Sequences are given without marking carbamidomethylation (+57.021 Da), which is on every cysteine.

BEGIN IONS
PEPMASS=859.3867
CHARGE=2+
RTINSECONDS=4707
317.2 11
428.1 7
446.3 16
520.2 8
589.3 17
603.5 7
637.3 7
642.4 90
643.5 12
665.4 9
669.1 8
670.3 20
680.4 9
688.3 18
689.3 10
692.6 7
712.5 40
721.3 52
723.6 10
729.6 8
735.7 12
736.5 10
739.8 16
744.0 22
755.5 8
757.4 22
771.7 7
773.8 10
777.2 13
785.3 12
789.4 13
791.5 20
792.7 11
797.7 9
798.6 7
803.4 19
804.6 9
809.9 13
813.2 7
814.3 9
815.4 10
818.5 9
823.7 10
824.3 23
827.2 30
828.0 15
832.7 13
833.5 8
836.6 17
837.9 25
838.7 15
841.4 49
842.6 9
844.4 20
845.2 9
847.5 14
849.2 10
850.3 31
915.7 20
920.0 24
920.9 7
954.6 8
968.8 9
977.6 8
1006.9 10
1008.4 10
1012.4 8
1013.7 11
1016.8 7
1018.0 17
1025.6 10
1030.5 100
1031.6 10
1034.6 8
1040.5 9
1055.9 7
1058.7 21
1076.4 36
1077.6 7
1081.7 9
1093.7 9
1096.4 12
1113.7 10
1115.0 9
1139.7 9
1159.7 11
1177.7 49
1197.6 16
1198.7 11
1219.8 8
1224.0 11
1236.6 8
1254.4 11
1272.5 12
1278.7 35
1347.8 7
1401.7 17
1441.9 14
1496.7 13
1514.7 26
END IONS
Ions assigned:
317.2  y3
446.3  y4
642.4  y6
757.4  y7
915.7  y9
1030.5  y10
1177.7  y11
1278.7  y12
721.3  y13++
688.3  b5
803.4  b6
1076.4  b9
1272.5  b11
1401.7  b12
1514.7  b13
1012.4  y10-H2O
712.5  y13-H2O++
670.3  b5-H2O
785.3  b6-H2O
1496.7  b13-H2O
850.3  precursor-H2O++
643.5  y6 13C
689.3  b5 13C
1031.6  y10 13C
Candidate: FEYTM[+15.9949]N[+0.9840]GTDPVELGK, 99%
Matched intensity: 43%
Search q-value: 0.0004
Measured neutral mass: 1716.759 Da
Order taken from the database: F1-E2, G7-T8, P10-V11, G14-K15

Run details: Sample species: Staphylococcus aureus subsp. aureus str. Newman. Experimental condition: strain: Newman; material: cells; medium: chemically defined medium without methionine; treatment: methionine addition after methionine deprivation; dose: 10 mM methionine; time: 60 min after methionine addition; method: Orbitrap Elite, label-free. Peptides were produced with trypsin as the protease. Tandem mass spectra were obtained by CID. Expect fragment mass errors of up to 0.5 m/z.